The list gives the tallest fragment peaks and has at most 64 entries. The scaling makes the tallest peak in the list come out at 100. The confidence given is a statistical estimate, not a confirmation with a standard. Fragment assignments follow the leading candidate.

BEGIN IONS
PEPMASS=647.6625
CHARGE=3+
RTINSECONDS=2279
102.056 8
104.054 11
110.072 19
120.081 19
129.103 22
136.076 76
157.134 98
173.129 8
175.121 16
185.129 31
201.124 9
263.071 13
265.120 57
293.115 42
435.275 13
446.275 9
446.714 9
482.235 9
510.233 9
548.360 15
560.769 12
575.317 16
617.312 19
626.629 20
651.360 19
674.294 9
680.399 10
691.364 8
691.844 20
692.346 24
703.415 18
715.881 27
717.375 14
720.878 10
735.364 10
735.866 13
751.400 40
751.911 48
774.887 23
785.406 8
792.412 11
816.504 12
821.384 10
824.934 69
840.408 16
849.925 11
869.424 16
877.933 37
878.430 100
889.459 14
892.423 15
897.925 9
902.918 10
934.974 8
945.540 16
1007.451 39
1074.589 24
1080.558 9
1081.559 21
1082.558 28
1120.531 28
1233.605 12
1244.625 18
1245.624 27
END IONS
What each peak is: y1 = 175.121 | y4 = 446.275 | y5 = 575.317 | y6 = 703.415 | y7 = 816.504 | y8 = 945.540 | y9 = 1074.589 | y11²⁺ = 651.360 | y12²⁺ = 715.881 | y13²⁺ = 751.400 | y14²⁺ = 824.934 | y15²⁺ = 889.459 | b2 = 293.115 | a2 = 265.120 | immonium E = 102.056 | immonium F = 120.081 | immonium Y = 136.076
Top candidate: YEFAENLEELKEAVTR (high)
Formula: C86H133N21O30; Theoretical neutral mass: 1939.9527 Da; Mass error: +6.7 ppm; Intensity explained: 34%; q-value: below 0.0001; From protein: Formate-dependent phosphoribosylglycinamide formyltransferase (purT, Q6M0Z5)
Likely co-fragmented peptide: M[Oxidation]DMDSILLDAEERMEK, 3+, precursor 647.97. Ions: b2 = 263.071 | y5 = 692.346 | y6 = 821.384 | y7 = 892.423 | y8 = 1007.451 | y9 = 1120.531

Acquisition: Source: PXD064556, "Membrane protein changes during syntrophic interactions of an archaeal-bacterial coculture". Species in the dataset: Nitratidesulfovibrio vulgaris str. Hildenborough and Methanococcus maripaludis S2. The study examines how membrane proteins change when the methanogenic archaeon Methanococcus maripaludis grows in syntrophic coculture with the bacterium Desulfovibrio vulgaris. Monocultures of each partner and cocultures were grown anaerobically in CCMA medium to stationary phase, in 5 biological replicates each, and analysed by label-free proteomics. For digestion, trypsin was used. Acquisition: HCD on Orbitrap Exploris 480.